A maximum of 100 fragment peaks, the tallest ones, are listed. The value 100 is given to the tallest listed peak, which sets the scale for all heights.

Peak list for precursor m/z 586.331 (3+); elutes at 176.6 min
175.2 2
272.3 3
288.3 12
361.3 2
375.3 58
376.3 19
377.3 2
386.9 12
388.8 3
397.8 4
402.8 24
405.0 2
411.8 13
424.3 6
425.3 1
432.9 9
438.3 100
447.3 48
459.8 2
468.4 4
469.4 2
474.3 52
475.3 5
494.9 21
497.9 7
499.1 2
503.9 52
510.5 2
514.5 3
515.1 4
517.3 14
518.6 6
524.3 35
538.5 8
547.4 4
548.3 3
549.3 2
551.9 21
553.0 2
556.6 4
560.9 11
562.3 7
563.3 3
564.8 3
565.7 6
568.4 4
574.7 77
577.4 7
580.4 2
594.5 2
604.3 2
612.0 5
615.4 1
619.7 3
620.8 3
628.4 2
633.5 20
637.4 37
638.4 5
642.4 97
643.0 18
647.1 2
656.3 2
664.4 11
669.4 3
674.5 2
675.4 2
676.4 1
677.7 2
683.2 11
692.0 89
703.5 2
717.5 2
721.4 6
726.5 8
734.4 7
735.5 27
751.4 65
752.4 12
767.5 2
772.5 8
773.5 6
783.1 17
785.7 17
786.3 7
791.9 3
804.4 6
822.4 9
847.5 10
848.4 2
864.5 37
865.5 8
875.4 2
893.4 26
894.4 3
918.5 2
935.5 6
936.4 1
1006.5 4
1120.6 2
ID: (tmt)-STVFGTALNYVSLR [very high]
PTMs: a TMT 6/10/11-plex tag on the N-terminus | Intensity explained: 73% | Protein match: Lanosterol synthase (LSS, P48449) | Residues: 149-162 | Protein's organism: Homo sapiens | Neutral mass: 1755.971 Da | Order not shown by the fragments: S1-V3
Interpreted peaks: 175.2: y1, 288.3: y2, 375.3: y3, 474.3: y4, 637.4: y5, 751.4: y6, 864.5: y7, 432.9: y7(2+), 935.5: y8, 468.4: y8(2+), 547.4: y10(2+), 620.8: y11(2+), 517.3: b3, 664.4: b4, 721.4: b5, 822.4: b6, 411.8: b6(2+), 893.4: b7, 447.3: b7(2+), 1006.5: b8, 503.9: b8(2+), 1120.6: b9, 560.9: b9(2+), 642.4: b10(2+), 692.0: b11(2+), 735.5: b12(2+), 791.9: b13(2+), 734.4: y6-NH3, 847.5: y7-NH3, 804.4: b6-H2O, 438.3: b7-H2O(2+), 494.9: b8-H2O(2+), 551.9: b9-H2O(2+), 633.5: b10-H2O(2+), 783.1: b13-H2O(2+), 376.3: y3 M+1, 475.3: y4 M+1, 638.4: y5 M+1, 752.4: y6 M+1, 848.4: y7-NH3 M+1, 865.5: y7 M+1, 894.4: b7 M+1, 936.4: y8 M+1

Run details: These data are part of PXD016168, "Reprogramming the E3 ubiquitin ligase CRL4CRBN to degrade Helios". The sample was obtained from Homo sapiens. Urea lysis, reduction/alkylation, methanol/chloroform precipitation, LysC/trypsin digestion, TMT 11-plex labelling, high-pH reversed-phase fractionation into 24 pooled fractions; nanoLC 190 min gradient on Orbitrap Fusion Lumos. Sample conditions: run type: fraction series; strain: Jurkat; material: cells; health: T-cell acute lymphoblastic leukemia cell line; time: 4 hours; tmt channels: vehicle (DMSO) x3, ALV1 1 µM, ALV2 1 µM; fraction: 6. The peptides come from proteins digested with trypsin. MS/MS on Orbitrap Fusion Lumos, fragmentation by CID. Fragments were measured at unit resolution, so match them within 0.5 m/z.